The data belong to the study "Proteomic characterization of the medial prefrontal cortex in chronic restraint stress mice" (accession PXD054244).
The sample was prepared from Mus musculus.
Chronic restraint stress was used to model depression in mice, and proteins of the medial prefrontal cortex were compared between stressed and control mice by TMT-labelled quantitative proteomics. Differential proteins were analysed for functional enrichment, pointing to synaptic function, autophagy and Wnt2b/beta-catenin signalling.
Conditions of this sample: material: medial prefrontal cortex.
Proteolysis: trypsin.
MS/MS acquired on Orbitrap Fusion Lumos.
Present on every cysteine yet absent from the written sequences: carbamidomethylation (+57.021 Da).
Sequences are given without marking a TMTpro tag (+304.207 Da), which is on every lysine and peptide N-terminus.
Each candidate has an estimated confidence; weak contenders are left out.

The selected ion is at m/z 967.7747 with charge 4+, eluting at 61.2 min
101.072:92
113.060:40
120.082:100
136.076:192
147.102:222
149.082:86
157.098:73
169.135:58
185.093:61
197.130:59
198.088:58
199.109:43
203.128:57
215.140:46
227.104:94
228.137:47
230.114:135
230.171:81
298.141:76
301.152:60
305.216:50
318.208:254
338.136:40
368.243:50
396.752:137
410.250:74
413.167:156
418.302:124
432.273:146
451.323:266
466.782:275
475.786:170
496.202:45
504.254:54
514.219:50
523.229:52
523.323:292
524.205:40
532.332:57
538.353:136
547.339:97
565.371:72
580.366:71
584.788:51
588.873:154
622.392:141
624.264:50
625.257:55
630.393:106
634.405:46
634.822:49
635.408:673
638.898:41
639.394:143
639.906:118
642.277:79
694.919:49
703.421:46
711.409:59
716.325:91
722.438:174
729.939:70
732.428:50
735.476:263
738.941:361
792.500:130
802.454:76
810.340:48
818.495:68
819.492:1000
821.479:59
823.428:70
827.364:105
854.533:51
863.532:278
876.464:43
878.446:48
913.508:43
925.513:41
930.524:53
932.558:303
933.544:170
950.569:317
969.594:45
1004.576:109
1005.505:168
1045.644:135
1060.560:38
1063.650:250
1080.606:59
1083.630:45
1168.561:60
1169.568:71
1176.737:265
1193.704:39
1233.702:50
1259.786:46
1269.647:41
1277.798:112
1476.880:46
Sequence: LFGLGASLLTQASTLMSVQPEADTQGQPSPSK
ID confidence: almost certain, 99%
Modifications: only the fixed ones
Error: +2.9 ppm
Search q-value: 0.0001
Source protein: Protein bassoon (Bsn, O88737)
Organism: Mus musculus
Stretches of unproven order: Q11-A12, S13-Q19, P20-Q25, G26-Q27
Ion assignments:
y1 451.323
y2 538.353
y3 635.408
y3++ 318.208
y4 722.438
y5 819.492
y5++ 410.250
y7 1004.576
y13++ 823.428
b1 418.302
b2 565.371
b3 622.392
b4 735.476
b5 792.500
b6 863.532
b7 950.569
b8 1063.650
b9 1176.737
b10 1277.798
b12 1476.880
y6-NH3 930.524
y14-H2O++ 878.446
b7-H2O 932.558
b8-H2O 1045.644
b10-H2O 1259.786
int PS-CO 157.098
int PS 185.093
int LT-H2O 197.130
int PE-CO 199.109
int LT 215.140
int PE 227.104
int VQ 228.137
int TQ 230.114
int PEA 298.141
int TQA 301.152
int PEAD 413.167
int PEADT 514.219
int PEADTQ 642.277
imm(Q) 101.072
imm(F) 120.082
cleaved tag 305.216
Likely also present: WGEAGAEYVVESTGVFTTMEK, 3+, precursor 967.17. Ions: y2 580.366, y3 711.409, b6 876.464, y5 913.508, b7 1005.505, b8 1168.561